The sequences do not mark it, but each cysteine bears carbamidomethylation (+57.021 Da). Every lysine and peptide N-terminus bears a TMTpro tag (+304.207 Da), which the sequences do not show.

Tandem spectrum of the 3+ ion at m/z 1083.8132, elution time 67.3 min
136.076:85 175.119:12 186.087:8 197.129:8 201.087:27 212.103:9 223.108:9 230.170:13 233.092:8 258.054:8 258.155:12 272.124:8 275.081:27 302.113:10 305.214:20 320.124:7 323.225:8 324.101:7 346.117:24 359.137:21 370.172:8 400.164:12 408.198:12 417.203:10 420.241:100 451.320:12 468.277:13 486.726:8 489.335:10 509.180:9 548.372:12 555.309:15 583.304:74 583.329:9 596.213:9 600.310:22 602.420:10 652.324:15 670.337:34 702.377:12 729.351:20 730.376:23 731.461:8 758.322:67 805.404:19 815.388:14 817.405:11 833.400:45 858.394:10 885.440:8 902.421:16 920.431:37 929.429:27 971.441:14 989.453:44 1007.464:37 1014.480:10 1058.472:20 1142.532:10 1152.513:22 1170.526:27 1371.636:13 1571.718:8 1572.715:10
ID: YDSYSSYCNAVAEAEIEAEEGGVEM[+15.9949]R
Match probability: 0.90
Lower-ranked matches: none in contention
PTMs: oxidation on M25 | Formula: C130[13C]7H206N32[15N]2O53S2 | Calculated mass: 3248.4086 Da | Precursor mass error: +2.8 ppm | Taxon: Rattus norvegicus | Measured neutral mass: 3248.418 Da | Order not shown by the fragments: C8-M25
Marked peaks: 136.076 = immonium Y | 175.119 = y1 | 258.155 = y2-CH4SO | 272.124 = internal AEA | 305.214 = whole tag | 346.117 = internal CNA | 468.277 = b1 | 509.180 = internal YCNA | 555.309 = a2 | 583.304 = b2 | 600.310 = y6-CH4SO | 652.324 = b3-H2O | 670.337 = b3 | 729.351 = y7-CH4SO | 805.404 = a4 | 815.388 = b4-H2O | 833.400 = b4 | 858.394 = y8-CH4SO | 902.421 = b5-H2O | 920.431 = b5 | 929.429 = y9-CH4SO | 989.453 = b6-H2O | 1007.464 = b6 | 1058.472 = y10-CH4SO | 1142.532 = a7 | 1152.513 = b7-H2O | 1170.526 = b7 | 1371.636 = y13-CH4SO | 1571.718 = y15-CH4SO | 1572.715 = y15-CH4SO isotope

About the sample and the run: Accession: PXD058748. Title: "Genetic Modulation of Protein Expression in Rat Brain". The sample material stems from Rattus norvegicus. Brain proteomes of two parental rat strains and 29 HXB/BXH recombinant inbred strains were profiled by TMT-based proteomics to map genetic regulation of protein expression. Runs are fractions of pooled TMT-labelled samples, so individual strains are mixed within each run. The proteins underwent trypsin digestion. These are HCD spectra acquired on Orbitrap Fusion.